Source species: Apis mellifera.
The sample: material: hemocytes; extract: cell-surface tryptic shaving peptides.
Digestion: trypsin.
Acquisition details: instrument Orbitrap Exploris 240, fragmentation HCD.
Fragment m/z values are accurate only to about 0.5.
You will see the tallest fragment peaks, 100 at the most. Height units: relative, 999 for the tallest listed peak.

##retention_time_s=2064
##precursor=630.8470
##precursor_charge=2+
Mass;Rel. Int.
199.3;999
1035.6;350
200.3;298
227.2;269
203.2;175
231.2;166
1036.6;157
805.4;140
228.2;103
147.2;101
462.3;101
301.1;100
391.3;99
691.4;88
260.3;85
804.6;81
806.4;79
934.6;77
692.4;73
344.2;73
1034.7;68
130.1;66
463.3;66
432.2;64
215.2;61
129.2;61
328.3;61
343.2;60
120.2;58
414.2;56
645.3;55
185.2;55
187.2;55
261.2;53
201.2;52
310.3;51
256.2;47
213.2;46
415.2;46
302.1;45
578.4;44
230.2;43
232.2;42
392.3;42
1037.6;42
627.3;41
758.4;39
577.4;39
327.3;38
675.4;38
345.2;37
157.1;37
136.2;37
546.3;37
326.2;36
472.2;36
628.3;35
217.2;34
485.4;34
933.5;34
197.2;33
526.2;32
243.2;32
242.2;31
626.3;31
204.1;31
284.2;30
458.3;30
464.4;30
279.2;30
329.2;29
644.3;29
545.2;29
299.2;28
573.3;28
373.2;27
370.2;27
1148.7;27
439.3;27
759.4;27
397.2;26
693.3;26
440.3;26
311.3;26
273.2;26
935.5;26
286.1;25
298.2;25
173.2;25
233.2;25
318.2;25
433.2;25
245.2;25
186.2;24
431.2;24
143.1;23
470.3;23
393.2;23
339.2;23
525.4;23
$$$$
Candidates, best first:
- LITELNDAMLK 0.99
Elemental formula: C55H97N13O18S; Monoisotopic mass: 1259.6795 Da; Error: -0.1 ppm; Explained intensity: 34%; Backbone bonds with an ion: 9 of 10; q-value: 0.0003; Protein match: Probable enoyl-CoA hydratase, mitochondrial (409150, A0A7M7G0I9); Location: 71-81; Species: Apis mellifera
Peak annotations:
147.2: y1
260.3: y2
391.3: y3
462.3: y4
577.4: y5
691.4: y6
804.6: y7
933.5: y8
1034.7: y9
227.2: b2
328.3: b3
129.2: y1-H2O
130.1: y1-NH3
242.2: y2-H2O
310.3: b3-H2O
439.3: b4-H2O
199.3: a2